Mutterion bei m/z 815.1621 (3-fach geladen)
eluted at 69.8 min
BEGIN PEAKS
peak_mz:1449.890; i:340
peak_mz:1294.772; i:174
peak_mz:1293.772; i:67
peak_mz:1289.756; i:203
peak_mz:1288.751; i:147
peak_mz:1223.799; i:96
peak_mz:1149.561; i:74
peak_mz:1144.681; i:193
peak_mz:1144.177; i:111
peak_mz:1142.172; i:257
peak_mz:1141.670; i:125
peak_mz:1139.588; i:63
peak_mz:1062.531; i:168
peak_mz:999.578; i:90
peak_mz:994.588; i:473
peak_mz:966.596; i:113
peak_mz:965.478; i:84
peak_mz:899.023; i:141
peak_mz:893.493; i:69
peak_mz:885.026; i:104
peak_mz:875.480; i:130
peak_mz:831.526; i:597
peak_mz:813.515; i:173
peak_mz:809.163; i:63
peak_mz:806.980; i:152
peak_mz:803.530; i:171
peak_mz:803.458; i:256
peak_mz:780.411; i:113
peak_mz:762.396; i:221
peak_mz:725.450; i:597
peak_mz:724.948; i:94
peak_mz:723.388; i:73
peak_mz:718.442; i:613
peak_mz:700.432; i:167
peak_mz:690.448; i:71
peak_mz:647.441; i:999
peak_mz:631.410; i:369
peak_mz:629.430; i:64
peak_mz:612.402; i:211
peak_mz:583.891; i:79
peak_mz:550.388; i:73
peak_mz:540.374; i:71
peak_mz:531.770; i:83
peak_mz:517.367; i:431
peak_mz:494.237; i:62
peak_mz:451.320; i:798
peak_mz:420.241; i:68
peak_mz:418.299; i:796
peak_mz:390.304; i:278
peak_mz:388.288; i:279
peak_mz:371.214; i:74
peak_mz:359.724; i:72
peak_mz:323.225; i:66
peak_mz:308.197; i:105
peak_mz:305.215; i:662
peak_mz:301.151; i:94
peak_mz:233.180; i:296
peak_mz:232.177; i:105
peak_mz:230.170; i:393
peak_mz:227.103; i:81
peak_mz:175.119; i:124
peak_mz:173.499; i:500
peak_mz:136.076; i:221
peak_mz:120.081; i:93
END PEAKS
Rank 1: (tmtpro)-LVNSLYPEGSK(tmtpro)PVK(tmtpro), probability 99%
Formula: C94[13C]21H190N20[15N]6O30 | Monoisotopic mass: 2442.4668 Da | Bonds covered: 12 of 13 | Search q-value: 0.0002 | Residues the ladder does not order: P7-E8
What each peak is: 451.32 is y1 +K(tmtpro); 550.39 is y2 +V; 647.44 is y3 +P; 540.37 is y4²⁺ +K(tmtpro); 583.89 is y5²⁺ +S; 1223.80 is y6 +G; 612.40 is y6²⁺; 1449.89 is y8 +PE; 725.45 is y8²⁺; 806.98 is y9²⁺ +Y; 418.30 is b1 +(tmtpro)-L; 517.37 is b2 +V; 631.41 is b3 +N; 718.44 is b4 +S; 831.53 is b5 +L; 994.59 is b6 +Y; 899.02 is b11²⁺; 629.43 is y3-H2O; 700.43 is b4-H2O; 813.52 is b5-H2O; 390.30 is a1; 690.45 is a4; 803.53 is a5; 966.60 is a6; 809.16 is precursor-H2O³⁺; 227.10 is internal-PE; 301.15 is internal-VNS; 803.46 is internal-PEGSK(tmtpro); 136.08 is immonium Y; 305.22 is cleaved tag

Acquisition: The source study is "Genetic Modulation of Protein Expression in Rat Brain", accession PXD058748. Sample origin: Rattus norvegicus. The protein sample was treated with trypsin for digestion. Fragment spectra were generated by HCD and measured on Orbitrap Fusion.